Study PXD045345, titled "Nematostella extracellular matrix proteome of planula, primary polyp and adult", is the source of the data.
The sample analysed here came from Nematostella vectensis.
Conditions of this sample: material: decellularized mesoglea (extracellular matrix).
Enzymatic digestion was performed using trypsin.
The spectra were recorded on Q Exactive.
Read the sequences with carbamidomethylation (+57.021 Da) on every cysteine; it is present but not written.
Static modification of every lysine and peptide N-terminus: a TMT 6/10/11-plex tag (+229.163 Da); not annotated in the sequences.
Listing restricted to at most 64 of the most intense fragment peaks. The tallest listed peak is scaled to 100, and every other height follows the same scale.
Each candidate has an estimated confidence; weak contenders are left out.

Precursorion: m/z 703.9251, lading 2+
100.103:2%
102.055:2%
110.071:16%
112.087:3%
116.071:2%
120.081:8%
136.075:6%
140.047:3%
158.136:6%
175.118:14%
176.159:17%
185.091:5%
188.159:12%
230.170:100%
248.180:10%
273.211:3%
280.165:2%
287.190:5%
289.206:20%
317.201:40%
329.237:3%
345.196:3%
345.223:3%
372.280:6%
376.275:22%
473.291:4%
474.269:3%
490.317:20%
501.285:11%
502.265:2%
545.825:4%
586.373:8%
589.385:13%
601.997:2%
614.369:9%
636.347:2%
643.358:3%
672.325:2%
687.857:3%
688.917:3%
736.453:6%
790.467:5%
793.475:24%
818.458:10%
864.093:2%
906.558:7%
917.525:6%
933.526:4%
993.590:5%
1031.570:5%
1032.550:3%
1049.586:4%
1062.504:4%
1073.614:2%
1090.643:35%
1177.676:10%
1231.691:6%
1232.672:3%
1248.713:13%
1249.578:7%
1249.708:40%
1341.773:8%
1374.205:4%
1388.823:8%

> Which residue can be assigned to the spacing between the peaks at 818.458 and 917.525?
It works out to 99.067, which fits valine (V) (residue mass 99.068).

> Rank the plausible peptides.
1) SPSIGFVNK (0.99)

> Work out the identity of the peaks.
230.170 -> intact tag | 317.201 -> b1 | 1090.643 -> y8 | 793.475 -> y5 | 376.275 -> y1 | 490.317 -> y2 | 289.206 -> a1 | 589.385 -> y3 | 501.285 -> b3 | 818.458 -> b6 | 614.369 -> b4 | 586.373 -> a4 | 120.081 -> imm(F) | 906.558 -> y6 | 736.453 -> y4 | 917.525 -> b7 | 790.467 -> a6 | 185.091 -> int PS | 993.590 -> y7 | 1031.570 -> b8 | 545.825 -> y8++ | 473.291 -> a3 | 502.265 -> int PSIGF | 1073.614 -> y8-NH3

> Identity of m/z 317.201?
The identity of the m/z 317.201 peak is b1: the first residue (S), charge 1+.

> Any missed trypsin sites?
No, none.

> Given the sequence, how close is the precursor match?
m/z (calc) = 703.9240; error = +1.5 ppm.

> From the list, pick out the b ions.
b1, b3, b4, b6, b7 and b8.